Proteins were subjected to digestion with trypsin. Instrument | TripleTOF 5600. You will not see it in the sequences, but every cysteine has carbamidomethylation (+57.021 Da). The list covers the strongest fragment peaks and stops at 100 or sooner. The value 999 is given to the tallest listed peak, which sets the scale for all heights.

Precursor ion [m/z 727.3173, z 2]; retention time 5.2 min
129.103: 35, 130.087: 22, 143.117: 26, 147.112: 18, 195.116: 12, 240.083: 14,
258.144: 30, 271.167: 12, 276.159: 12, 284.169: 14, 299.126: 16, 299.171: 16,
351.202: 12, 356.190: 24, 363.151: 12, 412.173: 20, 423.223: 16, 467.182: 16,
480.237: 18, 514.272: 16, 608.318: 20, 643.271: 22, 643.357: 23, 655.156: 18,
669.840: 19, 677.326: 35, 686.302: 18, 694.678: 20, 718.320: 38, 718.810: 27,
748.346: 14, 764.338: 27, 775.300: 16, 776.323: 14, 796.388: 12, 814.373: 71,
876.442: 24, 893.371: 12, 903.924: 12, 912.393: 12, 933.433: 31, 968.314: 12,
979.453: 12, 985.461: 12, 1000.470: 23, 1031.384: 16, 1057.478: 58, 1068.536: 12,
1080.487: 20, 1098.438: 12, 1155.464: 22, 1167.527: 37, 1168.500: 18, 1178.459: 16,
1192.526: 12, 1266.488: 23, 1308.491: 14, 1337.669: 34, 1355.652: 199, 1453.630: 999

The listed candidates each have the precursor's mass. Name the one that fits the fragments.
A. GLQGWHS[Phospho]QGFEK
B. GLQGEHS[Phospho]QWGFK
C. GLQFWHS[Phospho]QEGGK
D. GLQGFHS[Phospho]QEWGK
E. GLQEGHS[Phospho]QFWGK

A, that is, GLQGWHS[Phospho]QGFEK. Matched ions (b and y): 10 for A, 6 for B, 3 for C, 5 for D and 3 for E.

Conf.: very strong
Annotated peaks: [(129.103, "y1-H2O"), (130.087, "y1-NH3"), (143.117, "a2"), (147.112, "y1"), (258.144, "y2-H2O"), (276.159, "y2"), (299.171, "b3"), (356.190, "b4"), (423.223, "y3"), (480.237, "y4"), (677.326, "y6-H3PO4"), (718.320, "parent-H2O++"), (718.810, "parent-NH3++"), (748.346, "b7-H3PO4"), (775.300, "y6"), (814.373, "y7-H3PO4"), (933.433, "b9-H3PO4"), (1000.470, "y8-H3PO4"), (1057.478, "y9-H3PO4"), (1080.487, "b10-H3PO4"), (1098.438, "y8"), (1155.464, "y9"), (1178.459, "b10"), (1266.488, "y10-NH3"), (1453.630, "parent")]